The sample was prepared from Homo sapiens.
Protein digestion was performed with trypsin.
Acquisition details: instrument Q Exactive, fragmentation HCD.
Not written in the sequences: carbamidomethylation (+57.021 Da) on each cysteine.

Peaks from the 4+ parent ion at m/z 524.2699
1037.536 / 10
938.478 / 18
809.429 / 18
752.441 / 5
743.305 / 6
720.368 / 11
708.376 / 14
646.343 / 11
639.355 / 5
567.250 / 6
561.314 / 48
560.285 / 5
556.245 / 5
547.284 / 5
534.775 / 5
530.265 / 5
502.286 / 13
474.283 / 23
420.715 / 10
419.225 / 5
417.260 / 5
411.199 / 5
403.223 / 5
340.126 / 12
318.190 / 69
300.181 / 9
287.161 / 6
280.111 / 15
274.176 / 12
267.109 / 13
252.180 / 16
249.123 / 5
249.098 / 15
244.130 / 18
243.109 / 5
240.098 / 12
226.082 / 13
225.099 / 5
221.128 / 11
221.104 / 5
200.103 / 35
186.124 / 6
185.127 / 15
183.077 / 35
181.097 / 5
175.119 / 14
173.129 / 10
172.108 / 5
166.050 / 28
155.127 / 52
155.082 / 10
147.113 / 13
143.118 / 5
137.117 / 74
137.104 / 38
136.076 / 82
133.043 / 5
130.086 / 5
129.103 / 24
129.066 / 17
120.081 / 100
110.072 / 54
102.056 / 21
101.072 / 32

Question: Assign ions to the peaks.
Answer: y1 +K(+8) (155.127); y2 +Y (318.190); y3 +V (417.260); y4 +G (474.283); y5 +S (561.314); y6 +F (708.376); y7 +T (809.429); y8 +E (938.478); y9 +V (1037.536); y12++ +EHK(+8) (720.368); b2 +AQ (200.103); b5 +QNN (556.245); y1-H2O (137.117); y2-H2O (300.181); b2-NH3 (183.077); a2 (172.108); int TF-CO (221.128); int QN (243.109); int SGV (244.130); int EH-H2O (249.098); int TF (249.123); int EH (267.109); int HK(+8) (274.176); int VEHK(+8) (502.286); imm. Q (101.072); imm. E (102.056); imm. H (110.072); imm. F (120.081); imm. Y (136.076)

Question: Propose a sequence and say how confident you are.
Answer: AQQNNVEHK(+8)VETFSGVYK(+8) (firm, 99%)

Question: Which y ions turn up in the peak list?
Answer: y1, y2, y3, y4, y5, y6, y7, y8, y9 and y12.

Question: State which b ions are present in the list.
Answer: b2 and b5.

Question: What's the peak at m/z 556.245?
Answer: The ion observed at m/z 556.245 is b5. It represents the first 5 residues (AQQNN), charge 1+.